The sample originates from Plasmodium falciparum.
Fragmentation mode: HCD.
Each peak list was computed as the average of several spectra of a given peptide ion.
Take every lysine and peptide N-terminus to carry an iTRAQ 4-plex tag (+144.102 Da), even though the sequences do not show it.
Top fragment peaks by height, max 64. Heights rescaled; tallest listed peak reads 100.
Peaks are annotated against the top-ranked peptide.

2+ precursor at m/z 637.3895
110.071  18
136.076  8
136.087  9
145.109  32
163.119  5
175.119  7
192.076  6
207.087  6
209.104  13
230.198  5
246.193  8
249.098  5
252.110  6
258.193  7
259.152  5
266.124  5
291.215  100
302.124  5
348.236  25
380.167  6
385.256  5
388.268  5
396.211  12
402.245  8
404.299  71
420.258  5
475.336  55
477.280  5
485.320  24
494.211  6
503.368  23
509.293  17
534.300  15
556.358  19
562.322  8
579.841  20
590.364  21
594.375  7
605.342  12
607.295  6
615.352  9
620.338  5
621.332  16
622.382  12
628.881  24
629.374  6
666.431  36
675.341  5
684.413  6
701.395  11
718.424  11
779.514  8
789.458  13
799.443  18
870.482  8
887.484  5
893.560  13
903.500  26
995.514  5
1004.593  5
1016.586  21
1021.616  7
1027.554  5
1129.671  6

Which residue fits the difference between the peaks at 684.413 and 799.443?
Gap: 115.030 | Match: aspartate (D) | Residue mass: 115.027

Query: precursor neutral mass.
The calculation (m/z − 1.00728) × 2 returns 1272.764 Da.

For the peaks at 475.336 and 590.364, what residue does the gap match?
The gap equals 115.028 and corresponds to aspartate (D), which has a residue mass of 115.027.

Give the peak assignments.
291.215 y1 | 404.299 y2 | 475.336 y3 | 590.364 y4 | 718.424 y5 | 789.458 y6 | 903.500 y7 | 1016.586 y8 | 258.193 b1 | 485.320 b3 | 556.358 b4 | 684.413 b5 | 799.443 b6 | 870.482 b7 | 701.395 y5-NH3 | 230.198 a1 | 628.881 precursor-NH3²⁺ | 145.109 cleaved tag | 629.374 precursor-NH3²⁺ isotope

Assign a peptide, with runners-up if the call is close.
IINAQDALK
Est. probability: 99%
Other contenders: nothing close

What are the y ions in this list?
y1, y2, y3, y4, y5, y6, y7 and y8.

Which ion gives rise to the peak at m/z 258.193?
The ion b1 gives the peak at m/z 258.193; it corresponds to the first residue (I), charge 1+.

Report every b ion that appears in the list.
b1, b3, b4, b5, b6 and b7.